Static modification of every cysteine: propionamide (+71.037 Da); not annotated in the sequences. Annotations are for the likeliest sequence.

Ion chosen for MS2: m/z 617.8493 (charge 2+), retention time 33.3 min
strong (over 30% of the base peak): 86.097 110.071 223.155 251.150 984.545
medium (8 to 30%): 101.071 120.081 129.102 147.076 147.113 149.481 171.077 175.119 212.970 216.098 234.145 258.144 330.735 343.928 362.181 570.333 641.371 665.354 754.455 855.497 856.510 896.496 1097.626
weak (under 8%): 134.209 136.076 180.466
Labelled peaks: {"175.119": "y1", "570.333": "y5", "641.371": "y6", "754.455": "y7", "855.497": "y8", "984.545": "y9", "1097.626": "y10", "251.150": "b2", "665.354": "b6", "362.181": "b3-H2O", "223.155": "a2", "86.097": "L/I immonium", "101.071": "Q immonium", "110.071": "H immonium"}
Best match: HLETLAGPQIR
Certainty: 99%
Intensity explained: 73%
Backbone bonds with an ion: 7 of 10
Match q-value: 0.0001
Precursor neutral mass: 1233.684 Da
Order not shown by the fragments: G7-I10

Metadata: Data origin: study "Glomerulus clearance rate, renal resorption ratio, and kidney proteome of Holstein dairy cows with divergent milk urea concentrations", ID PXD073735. Sample organism: Bos taurus. Sample conditions: strain: German Holstein; material: kidney cortex and medulla; medium: total mixed ration, 15% crude protein. Proteolysis: trypsin. Instrument = Q Exactive HF.